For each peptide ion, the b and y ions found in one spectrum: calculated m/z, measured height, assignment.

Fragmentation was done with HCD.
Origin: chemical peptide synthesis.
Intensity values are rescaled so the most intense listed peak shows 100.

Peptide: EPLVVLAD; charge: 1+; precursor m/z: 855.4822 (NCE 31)
205.082	8	y_2
227.103	10	b_2
318.166	8	y_3
340.187	52	b_3
417.234	6	y_4
439.255	100	b_4
538.324	84	b_5
651.408	32	b_6
722.445	10	b_7
726.440	2	y_7

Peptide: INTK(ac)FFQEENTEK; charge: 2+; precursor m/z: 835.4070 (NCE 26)
147.113	7	y_1
228.134	24	b_2
276.155	6	y_2
329.182	11	b_3
377.203	8	y_3
491.246	13	y_4
499.287	9	b_4
620.289	13	y_5
646.356	9	b_5
671.320	10	y_10++
721.844	25	y_11++
749.331	22	y_6
778.865	6	y_12++
793.424	2	b_6
877.390	30	y_7
921.483	2	b_7
1024.458	73	y_8
1171.527	100	y_9
1341.632	27	y_10
1442.680	22	y_11
1556.723	4	y_12

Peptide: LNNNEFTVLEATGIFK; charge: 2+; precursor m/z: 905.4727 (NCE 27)
147.113	9	y_1
228.134	26	b_2
294.181	30	y_2
342.177	11	b_3
407.265	4	y_3
456.220	9	b_4
464.287	23	y_4
565.334	23	y_5
585.263	29	b_5
636.372	37	y_6
732.331	7	b_6
765.414	49	y_7
833.379	4	b_7
848.931	3	y_15++
878.498	96	y_8
977.567	53	y_9
1078.614	100	y_10
1225.683	96	y_11
1346.659	3	b_12
1354.725	30	y_12
1468.768	24	y_13
1582.811	12	y_14

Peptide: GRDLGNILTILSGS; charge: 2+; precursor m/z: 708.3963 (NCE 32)
106.050	12	y_1
163.071	21	y_2
250.103	23	y_3
329.157	4	b_3
363.187	20	y_4
363.698	11	b_7++
420.240	17	b_8++
442.241	4	b_4
470.764	45	b_9++
476.271	6	y_5
527.306	6	b_10++
583.848	6	b_11++
613.305	24	b_6
627.364	7	b_12++
726.389	47	b_7
839.473	54	b_8
940.521	79	b_9
1053.605	100	b_10
1166.689	38	b_11
1253.721	6	b_12

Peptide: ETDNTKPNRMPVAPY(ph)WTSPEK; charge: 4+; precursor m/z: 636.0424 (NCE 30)
147.113	9	y_1
231.098	2	b_2
276.155	2	y_2
373.208	18	y_3
460.240	16	y_4
544.228	100	y_8++
561.288	18	y_5
579.747	7	y_9++
692.338	3	b_12++
727.856	12	b_13++
747.367	14	y_6
771.024	3	y_19+++
897.898	3	b_15++
926.926	7	y_15++
990.397	7	y_7
1087.450	15	y_8

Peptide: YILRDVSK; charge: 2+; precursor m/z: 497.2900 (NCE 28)
147.113	96	y_1
234.145	38	y_2
277.155	22	b_2
333.213	21	y_3
415.758	8	y_7++
604.341	8	y_5
661.367	50	b_5
717.425	100	y_6
760.435	36	b_6
830.509	16	y_7
847.467	61	b_7

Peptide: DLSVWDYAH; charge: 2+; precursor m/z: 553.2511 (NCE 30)
156.077	44	y_1
227.114	23	y_2
229.118	57	b_2
316.150	25	b_3
346.145	7	y_5++
390.177	23	y_3
395.680	2	y_6++
415.219	2	b_4
505.204	28	y_4
691.283	100	y_5
790.352	26	y_6
877.384	63	y_7

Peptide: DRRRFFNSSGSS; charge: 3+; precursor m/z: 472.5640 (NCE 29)
106.050	100	y_1
193.082	41	y_2
250.103	3	y_3
292.672	3	b_4++
439.741	3	b_6++
496.762	6	b_7++
540.278	3	b_8++
583.794	7	b_9++
612.305	93	b_10++
655.821	25	b_11++

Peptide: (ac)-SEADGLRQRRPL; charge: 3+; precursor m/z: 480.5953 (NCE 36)
130.050	78	b_1
229.155	37	y_2
259.092	9	b_2
330.130	6	b_3
335.211	9	y_5++
385.256	16	y_3
413.262	6	y_6++
498.315	100	y_8++
555.828	28	y_9++
591.347	47	y_10++
606.316	3	b_10++
655.868	22	y_11++

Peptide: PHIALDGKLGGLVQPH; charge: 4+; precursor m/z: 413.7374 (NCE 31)
156.077	77	y_1
210.124	2	b_4++
235.119	100	b_2
240.632	6	y_4++
253.130	65	y_2
348.203	24	b_3
381.188	9	y_3
419.240	35	b_4
473.279	2	b_9++
474.785	2	y_9++
480.257	6	y_4
501.790	2	b_10++
503.296	7	y_10++
530.301	11	b_11++
532.324	9	b_5
560.809	11	y_11++
586.843	5	b_12++
617.351	2	y_12++
647.351	6	b_6
650.362	2	y_6
704.373	4	b_7
707.383	9	y_7
820.468	6	y_8
832.468	3	b_8
1059.595	1	b_11

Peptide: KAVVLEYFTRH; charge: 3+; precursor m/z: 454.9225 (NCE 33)
156.077	55	y_1
200.139	6	b_2
207.116	5	y_3++
280.651	23	y_4++
299.208	20	b_3
312.178	11	y_2
362.182	23	y_5++
398.276	56	b_4
413.226	85	y_3
426.704	4	y_6++
483.246	10	y_7++
511.360	38	b_5
532.780	5	y_8++
560.294	100	y_4
582.314	3	y_9++
604.345	2	b_10++
617.833	3	y_10++
640.403	26	b_6
723.357	59	y_5
803.466	5	b_7
852.400	25	y_6
965.484	13	y_7
1064.552	5	y_8

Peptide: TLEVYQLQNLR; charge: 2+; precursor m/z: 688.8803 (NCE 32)
175.119	11	y_1
215.139	71	b_2
288.203	6	y_2
344.182	61	b_3
402.246	15	y_3
443.250	11	b_4
467.759	3	y_7++
530.305	29	y_4
606.313	2	b_5
643.389	40	y_5
734.372	1	b_6
771.447	46	y_6
934.510	100	y_7
1033.579	44	y_8
1162.621	53	y_9

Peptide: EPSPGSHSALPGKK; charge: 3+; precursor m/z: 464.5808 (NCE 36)
147.113	23	y_1
215.145	12	y_4++
275.208	10	y_2
332.229	11	y_3
419.251	17	y_8++
429.282	100	y_4
462.767	5	y_9++
491.277	15	y_10++
539.804	43	y_11++
542.366	11	y_5
583.320	15	y_12++
613.403	10	y_6
700.435	29	y_7
837.494	7	y_8
924.526	4	y_9
981.548	7	y_10